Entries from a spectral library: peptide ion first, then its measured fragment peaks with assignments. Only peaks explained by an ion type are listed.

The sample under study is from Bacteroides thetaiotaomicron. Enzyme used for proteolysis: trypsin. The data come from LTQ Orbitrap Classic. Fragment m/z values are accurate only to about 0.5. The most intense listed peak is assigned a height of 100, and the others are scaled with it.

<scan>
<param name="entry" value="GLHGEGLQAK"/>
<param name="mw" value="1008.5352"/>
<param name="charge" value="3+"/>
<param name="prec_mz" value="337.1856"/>
<moz>129.16 143.12 147.12 173.69 200.16 218.21 247.80 258.75 276.35 331.34 346.27 396.90 420.43 459.34 460.34 494.30 495.37 516.39 517.46 533.35 534.41 551.33 552.33 664.50</moz>
<rel>9 9 7 13 7 32 14 19 8 27 100 19 34 12 3 27 8 26 6 12 3 30 7 10</rel>
<assignment>"y1-H2O" "a2" "y1" "y3^2" "y2-H2O" "y2" "b5^2" "y5^2" "b6^2" "precursor-H2O^3" "y3" "b8^2" "y8^2" "y4" "y4 iso1" "b5" "b5 iso1" "y5" "y5 iso1" "b6-H2O" "b6-H2O iso1" "b6" "b6 iso1" "b7"</assignment>
</scan>
Confidence: firm, 99%